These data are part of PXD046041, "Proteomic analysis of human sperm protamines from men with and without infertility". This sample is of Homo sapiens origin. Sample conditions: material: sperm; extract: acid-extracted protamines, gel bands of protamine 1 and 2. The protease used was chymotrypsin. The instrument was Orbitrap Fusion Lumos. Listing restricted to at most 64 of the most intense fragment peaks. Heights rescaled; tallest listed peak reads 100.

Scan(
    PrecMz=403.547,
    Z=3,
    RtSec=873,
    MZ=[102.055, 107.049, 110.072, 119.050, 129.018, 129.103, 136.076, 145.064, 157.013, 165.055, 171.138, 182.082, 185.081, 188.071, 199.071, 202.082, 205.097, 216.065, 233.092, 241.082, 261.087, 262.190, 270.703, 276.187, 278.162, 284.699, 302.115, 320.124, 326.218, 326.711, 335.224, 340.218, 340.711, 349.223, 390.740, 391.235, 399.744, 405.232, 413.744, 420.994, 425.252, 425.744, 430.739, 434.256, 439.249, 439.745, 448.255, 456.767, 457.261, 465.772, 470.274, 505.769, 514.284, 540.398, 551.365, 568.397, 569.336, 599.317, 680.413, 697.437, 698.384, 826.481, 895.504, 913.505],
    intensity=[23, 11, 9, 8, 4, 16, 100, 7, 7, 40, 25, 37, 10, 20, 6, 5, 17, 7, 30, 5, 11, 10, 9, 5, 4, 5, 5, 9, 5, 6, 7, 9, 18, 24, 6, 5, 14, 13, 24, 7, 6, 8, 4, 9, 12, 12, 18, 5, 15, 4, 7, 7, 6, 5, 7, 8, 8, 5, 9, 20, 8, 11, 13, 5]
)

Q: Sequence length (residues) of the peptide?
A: 10 residues.

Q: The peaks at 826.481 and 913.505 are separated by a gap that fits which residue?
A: Gap of 87.024 observed, consistent with residue mass 87.032 for serine (S).

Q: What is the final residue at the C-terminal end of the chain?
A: Tyrosine, symbol Y.

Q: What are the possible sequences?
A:
* KVRALEESNY, high, 99%

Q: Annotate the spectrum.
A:
imm. E	102.055
imm. Y	136.076
y1	182.082
int(SN)	202.082
b5-NH3++	276.187
b5++	284.699
b6-H2O++	340.218
b6-NH3++	340.711
b6++	349.223
b7-NH3++	405.232
b7++	413.744
b8-H2O++	448.255
b8++	457.261
int(RALE)	470.274
b9-NH3++	505.769
b9++	514.284
a5	540.398
b5-NH3	551.365
b5	568.397
b6-NH3	680.413
b6	697.437
b7	826.481
b8-H2O	895.504
b8	913.505

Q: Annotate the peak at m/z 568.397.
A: The ion b5 gives the peak at m/z 568.397; it corresponds to the first 5 residues (KVRAL), charge 1+.

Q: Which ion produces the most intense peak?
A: Identity of m/z 136.076: imm. Y - the immonium ion of tyrosine.